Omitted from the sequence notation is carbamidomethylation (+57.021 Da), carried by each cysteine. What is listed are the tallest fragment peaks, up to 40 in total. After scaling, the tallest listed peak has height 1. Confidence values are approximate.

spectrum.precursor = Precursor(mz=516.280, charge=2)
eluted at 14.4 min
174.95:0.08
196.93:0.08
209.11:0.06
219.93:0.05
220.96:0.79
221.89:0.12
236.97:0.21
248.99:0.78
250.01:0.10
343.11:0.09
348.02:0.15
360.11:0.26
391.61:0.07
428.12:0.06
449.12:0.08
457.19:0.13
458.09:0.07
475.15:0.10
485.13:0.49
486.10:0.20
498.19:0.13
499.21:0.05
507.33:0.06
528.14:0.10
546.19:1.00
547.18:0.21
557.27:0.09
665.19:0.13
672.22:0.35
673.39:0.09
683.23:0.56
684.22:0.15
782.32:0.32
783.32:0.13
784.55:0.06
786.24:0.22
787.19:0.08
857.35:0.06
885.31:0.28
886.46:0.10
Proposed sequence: GRLTEDNVK
Probability correct: 99%
Explained intensity: 25%
Backbone bonds with an ion: 5 of 8
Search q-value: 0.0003
Peaks accounted for:
mz,ion
196.93,b_2-17
343.11,y_3-17
360.11,y_3
428.12,b_4
457.19,y_4-18
475.15,y_4
507.33,p-18(2+)
557.27,b_5
672.22,b_6
673.39,b_6 M+1
786.24,b_7
787.19,b_7 M+1
857.35,a_8
885.31,b_8
886.46,b_8 M+1

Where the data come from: The sample is from Escherichia coli. Sample conditions: material: cells. The protein sample was treated with trypsin for digestion. Instrument and fragmentation method: LTQ Orbitrap Elite, CID. Fragment m/z values are accurate only to about 0.5.